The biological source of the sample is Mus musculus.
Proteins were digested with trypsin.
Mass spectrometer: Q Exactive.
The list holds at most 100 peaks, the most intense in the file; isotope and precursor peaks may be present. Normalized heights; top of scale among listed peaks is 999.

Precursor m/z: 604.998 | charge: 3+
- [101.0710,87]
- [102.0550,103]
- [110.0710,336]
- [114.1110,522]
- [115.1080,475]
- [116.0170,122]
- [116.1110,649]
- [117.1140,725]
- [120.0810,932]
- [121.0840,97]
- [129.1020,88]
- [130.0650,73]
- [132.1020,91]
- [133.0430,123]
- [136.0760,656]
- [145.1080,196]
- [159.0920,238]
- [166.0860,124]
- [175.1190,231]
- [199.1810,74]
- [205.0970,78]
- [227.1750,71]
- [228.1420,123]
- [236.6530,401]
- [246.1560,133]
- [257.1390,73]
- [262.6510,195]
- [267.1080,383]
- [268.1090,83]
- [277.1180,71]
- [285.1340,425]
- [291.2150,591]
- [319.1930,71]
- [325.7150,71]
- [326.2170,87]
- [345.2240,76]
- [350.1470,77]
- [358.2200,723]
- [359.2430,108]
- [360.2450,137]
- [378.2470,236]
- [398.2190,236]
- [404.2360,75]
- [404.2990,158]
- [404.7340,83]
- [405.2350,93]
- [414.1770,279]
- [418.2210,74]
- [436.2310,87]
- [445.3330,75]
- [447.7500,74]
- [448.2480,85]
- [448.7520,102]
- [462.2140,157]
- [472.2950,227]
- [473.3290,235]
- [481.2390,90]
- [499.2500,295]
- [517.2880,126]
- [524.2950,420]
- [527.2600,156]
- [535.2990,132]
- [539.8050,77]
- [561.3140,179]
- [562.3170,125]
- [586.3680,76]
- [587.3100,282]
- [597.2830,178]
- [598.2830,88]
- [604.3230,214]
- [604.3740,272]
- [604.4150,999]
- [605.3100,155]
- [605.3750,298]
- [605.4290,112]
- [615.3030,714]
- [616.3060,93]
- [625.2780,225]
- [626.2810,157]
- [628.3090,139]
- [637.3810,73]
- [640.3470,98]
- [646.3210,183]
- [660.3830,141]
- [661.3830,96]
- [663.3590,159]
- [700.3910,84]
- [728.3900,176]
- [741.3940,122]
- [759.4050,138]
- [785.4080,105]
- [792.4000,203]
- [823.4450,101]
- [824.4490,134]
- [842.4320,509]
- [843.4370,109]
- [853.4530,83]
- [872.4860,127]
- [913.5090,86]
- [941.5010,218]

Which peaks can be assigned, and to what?
y1 at 132.1020; y4 at 499.2500; y5 at 646.3210; y6 at 759.4050; y7 at 872.4860; b2 at 358.2200; b4 at 615.3030; b5 at 728.3900; b6 at 785.4080; b7 at 842.4320; b8 at 941.5010; y4-H2O at 481.2390; y5-H2O at 628.3090; y6-H2O at 741.3940; a4 at 587.3100; a5 at 700.3910; a8 at 913.5090; LFH internal at 398.2190; FHE internal at 414.1770; LFHE internal at 527.2600; immonium E at 102.0550; immonium H at 110.0710; immonium F at 120.0810; immonium C(cam) at 133.0430; whole tag at 145.1080; reporter at 114.1110; reporter at 115.1080; reporter at 116.1110; reporter at 117.1140; immonium F isotope at 121.0840; b4 isotope at 616.3060; b7 isotope at 843.4370

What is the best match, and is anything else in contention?
(itraq4)-VNPC(cam)IGGVILFHETL (prob. 99%)

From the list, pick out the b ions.
b2, b4, b5, b6, b7 and b8.

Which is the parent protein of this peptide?
Fructose-bisphosphate aldolase A (Aldoa, P05064), residues 70 to 84; the same sequence is also encoded elsewhere (other genes: 2).